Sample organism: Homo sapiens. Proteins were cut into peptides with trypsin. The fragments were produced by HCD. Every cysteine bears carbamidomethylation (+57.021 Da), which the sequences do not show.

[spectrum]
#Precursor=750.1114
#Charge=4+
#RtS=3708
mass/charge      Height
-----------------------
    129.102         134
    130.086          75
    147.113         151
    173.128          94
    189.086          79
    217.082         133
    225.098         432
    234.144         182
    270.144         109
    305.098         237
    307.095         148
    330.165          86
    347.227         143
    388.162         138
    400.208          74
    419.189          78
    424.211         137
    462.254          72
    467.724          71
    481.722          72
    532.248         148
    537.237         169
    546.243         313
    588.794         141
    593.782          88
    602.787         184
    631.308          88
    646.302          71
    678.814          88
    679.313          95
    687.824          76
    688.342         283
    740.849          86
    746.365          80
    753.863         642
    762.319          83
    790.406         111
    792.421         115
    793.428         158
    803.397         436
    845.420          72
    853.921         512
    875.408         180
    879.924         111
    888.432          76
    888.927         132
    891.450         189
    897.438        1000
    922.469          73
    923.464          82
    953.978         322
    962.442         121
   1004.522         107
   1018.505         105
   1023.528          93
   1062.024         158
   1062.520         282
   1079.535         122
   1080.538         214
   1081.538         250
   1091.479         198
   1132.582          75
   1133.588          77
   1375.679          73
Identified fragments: y1 +K 147.113, y2 +S 234.144, y3 +L 347.227, y4 +D 462.254, y7 +GRD 790.406, y8 +T 891.450, y10 +QI 1132.582, y12 +NE 1375.679, y12^2 688.342, y13^2 +M 753.863, y14^2 +V 803.397, y15^2 +T 853.921, y16^2 +S 897.438, y17^2 +L 953.978, y18^2 +E 1018.505, y19^2 +S 1062.024, b2 +SH 225.098, b3 +Y 388.162, b6 +KDM 762.319, b7 +L 875.408, b8 +S 962.442, b8^2 481.722, b9 +E 1091.479, b9^2 546.243, b10^2 +L 602.787, b11^2 +S 646.302, b13^2 +TV 746.365, y1-H2O 129.102, y1-NH3 130.086, y16-H2O^2 888.432, y16-NH3^2 888.927, b9-H2O^2 537.237, b10-H2O^2 593.782, b12-H2O^2 687.824, int. ST 189.086, int. SE 217.082, int. LSE 330.165, y19^2 M+1 1062.520, y10 M+1 1133.588
Peptide candidates:
#1 SHYKDMLSELSTVMNEQITGRDDLSK (prob. 99%)
Modified residues: none
Elemental formula: C125H205N35O46S2
Precursor mass error: -1.8 ppm
Share of listed intensity explained: 72%
Bond coverage: 18 of 25